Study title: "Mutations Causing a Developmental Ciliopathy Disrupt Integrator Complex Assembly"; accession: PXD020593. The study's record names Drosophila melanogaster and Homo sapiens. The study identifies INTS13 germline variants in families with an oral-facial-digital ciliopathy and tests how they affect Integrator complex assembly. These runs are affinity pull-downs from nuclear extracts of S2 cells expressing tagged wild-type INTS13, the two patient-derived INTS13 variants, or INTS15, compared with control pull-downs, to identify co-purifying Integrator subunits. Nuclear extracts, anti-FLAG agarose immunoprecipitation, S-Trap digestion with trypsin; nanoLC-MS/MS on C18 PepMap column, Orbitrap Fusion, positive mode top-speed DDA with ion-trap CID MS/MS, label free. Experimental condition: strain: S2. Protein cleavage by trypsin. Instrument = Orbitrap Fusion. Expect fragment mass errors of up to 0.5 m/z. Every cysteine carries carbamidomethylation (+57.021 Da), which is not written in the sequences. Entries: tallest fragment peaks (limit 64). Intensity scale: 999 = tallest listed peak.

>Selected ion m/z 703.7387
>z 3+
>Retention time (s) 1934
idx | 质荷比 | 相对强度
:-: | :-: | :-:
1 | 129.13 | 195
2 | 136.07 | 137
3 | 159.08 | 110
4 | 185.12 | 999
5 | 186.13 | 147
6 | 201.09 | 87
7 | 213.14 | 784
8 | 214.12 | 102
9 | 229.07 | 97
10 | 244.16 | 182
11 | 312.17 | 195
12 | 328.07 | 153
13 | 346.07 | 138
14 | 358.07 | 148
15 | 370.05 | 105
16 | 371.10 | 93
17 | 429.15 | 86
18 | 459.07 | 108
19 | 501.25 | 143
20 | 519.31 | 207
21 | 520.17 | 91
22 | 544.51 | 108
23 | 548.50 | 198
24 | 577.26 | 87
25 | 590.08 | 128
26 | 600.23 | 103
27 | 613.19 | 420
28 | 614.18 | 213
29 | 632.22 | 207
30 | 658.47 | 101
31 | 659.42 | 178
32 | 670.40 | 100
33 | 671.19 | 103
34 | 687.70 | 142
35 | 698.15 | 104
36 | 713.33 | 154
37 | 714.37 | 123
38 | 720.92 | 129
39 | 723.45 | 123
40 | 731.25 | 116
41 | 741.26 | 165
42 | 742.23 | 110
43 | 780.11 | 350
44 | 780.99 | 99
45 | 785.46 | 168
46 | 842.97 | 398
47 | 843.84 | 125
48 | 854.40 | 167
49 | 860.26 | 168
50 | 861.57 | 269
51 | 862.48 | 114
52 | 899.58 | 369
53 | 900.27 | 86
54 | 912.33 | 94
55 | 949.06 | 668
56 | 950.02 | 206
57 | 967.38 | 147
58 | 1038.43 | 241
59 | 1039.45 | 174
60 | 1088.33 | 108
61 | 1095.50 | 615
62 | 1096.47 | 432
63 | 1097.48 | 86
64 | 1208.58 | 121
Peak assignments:
- 244.16: y2+ +PK
- 501.25: y4+ +TR
- 713.33: y6+ +LV
- 1038.43: y9+ +PLD
- 1095.50: y10+ +G
- 548.50: y10++
- 1208.58: y11+ +I
- 670.40: y12++ +M
- 720.92: y13++ +T
- 785.46: y14++ +E
- 842.97: y15++ +D
- 899.58: y16++ +L
- 949.06: y17++ +V
- 213.14: b2+ +VI
- 312.17: b3+ +V
- 185.12: a2+
- 600.23: y5+ or y16+++
- 1039.45: y9+ M+1
- 1096.47: y10+ M+1
Sequence: VIVLDETMIGPLDLVTRPK [99%]
Modified residues: none | Formula: C95H165N23O28S | Calculated monoisotopic mass: 2108.1915 Da | Error: +1.3 ppm | Bonds covered: 12 of 18 | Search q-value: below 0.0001 | Neutral mass: 2108.194 Da